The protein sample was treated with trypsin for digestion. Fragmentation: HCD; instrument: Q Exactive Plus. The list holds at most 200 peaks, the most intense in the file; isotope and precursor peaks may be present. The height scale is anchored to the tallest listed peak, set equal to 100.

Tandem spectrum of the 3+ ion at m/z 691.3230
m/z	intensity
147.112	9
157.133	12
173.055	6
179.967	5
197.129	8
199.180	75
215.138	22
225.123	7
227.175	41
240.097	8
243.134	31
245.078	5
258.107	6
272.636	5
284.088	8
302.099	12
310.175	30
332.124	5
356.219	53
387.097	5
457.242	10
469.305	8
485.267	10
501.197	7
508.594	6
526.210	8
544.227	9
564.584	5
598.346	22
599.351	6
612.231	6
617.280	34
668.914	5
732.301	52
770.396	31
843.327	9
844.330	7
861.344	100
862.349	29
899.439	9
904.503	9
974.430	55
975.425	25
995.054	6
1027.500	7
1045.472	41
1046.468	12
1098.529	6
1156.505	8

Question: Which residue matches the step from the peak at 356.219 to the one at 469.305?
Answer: The step is 113.086; leucine or isoleucine (L/I) has residue mass 113.084 and matches it.

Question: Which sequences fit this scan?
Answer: LIELEGDEQALEDC(cam)FYK
Confidence: 99%

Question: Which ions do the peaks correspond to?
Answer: 861.344 = y6, 199.180 = a2, 974.430 = y7, 356.219 = b3, 732.301 = y5, 1045.472 = y8, 227.175 = b2, 617.280 = y4, 770.396 = b7, 243.134 = int IE, 310.175 = y2, 862.349 = y6 isotope, 975.425 = y7 isotope, 215.138 = int IE-CO, 598.346 = b5, 1046.468 = y8 isotope, 302.099 = int EGD, 457.242 = y3, 899.439 = b8, 843.327 = y6-H2O, 147.112 = y1, 1156.505 = y9-NH3, 469.305 = b4, 240.097 = int EQ-H2O, 284.088 = int EGD-H2O, 1027.500 = b9, 844.330 = y6-H2O isotope, 225.123 = int IE-H2O, 1098.529 = b10, 599.351 = b5 isotope, 173.055 = int GD, 258.107 = int EQ, 245.078 = int DE

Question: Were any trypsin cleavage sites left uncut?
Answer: No.